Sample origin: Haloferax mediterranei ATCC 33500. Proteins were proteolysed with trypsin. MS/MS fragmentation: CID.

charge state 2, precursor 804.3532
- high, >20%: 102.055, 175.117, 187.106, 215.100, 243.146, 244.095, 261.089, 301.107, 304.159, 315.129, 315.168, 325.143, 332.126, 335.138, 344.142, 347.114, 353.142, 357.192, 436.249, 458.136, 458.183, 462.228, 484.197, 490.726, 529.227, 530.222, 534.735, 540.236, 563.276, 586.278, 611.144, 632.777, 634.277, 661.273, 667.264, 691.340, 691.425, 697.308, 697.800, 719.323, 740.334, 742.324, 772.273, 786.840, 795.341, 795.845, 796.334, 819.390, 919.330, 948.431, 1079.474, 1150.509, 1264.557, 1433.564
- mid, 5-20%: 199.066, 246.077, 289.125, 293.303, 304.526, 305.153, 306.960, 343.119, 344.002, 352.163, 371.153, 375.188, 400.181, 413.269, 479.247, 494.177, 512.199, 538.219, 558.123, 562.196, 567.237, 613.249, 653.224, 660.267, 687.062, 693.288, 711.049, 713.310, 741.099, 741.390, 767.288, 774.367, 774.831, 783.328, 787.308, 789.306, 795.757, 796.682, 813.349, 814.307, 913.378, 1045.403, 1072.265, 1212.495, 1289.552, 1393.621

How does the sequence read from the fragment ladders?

For the precursor at m/z 804.3532 in charge state 2+, the neutral mass is 1606.692 Da.

y series read C-terminus first; origin at water plus a proton (19.018):
y1 175.117: +156.099 = R
y2 304.159: +129.042 = E
y4 462.228: +158.069 = maybe A + S, or G + T; order not shown
y5 563.276: +101.048 = T
y6 691.340: +128.064 = Q
y7 819.390: +128.050 = Q
y8 948.431: +129.041 = E
y9 1079.474: +131.043 = M
y10 1150.509: +71.035 = A
y11 1264.557: +114.048 = N
Last y -> MH+ (whole peptide): 343.14 = unidentified residues

The b series goes from the N-terminus, and its starting value is a proton (1.007):
b2 215.100: +214.093 = maybe D + V; order not shown
b3 344.142: +129.042 = E
b4 458.183: +114.041 = N
b5 529.227: +71.044 = A
b6 660.267: +131.040 = M
b7 789.306: +129.039 = E
b? 1045.403: +256.097 = unidentified residues
b? 1433.564: +388.161 = unidentified residues
Going from the last b ion to the whole peptide (MH+ minus water): 156.12 = R

Partial sequence: [gap 214.093]ENAMEQQT[gap 158.069]ER.

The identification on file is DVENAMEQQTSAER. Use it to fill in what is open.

214.093 = DV (calculated 214.095)
158.069 = SA (calculated 158.069)
The peptide's calculated mass is 1606.689 Da.

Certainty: confident, 99%
Annotated peaks: 102.055 is imm(E), 175.117 is y1, 187.106 is a2, 215.100 is b2, 261.089 is internal ME, 304.159 is y2, 315.129 is internal ENA, 332.126 is internal AME, 344.142 is b3, 357.192 is y3-H2O, 458.183 is b4, 462.228 is y4, 512.199 is b5-NH3, 529.227 is b5, 540.236 is y9++, 563.276 is y5, 567.237 is y10-NH3++, 632.777 is y11++, 660.267 is b6, 691.340 is y6, 697.308 is y12++, 772.273 is b7-NH3, 789.306 is b7, 795.341 is precursor-H2O++, 795.845 is precursor-NH3++, 819.390 is y7, 948.431 is y8, 1045.403 is b9, 1079.474 is y9, 1150.509 is y10, 1264.557 is y11, 1393.621 is y12, 1433.564 is b13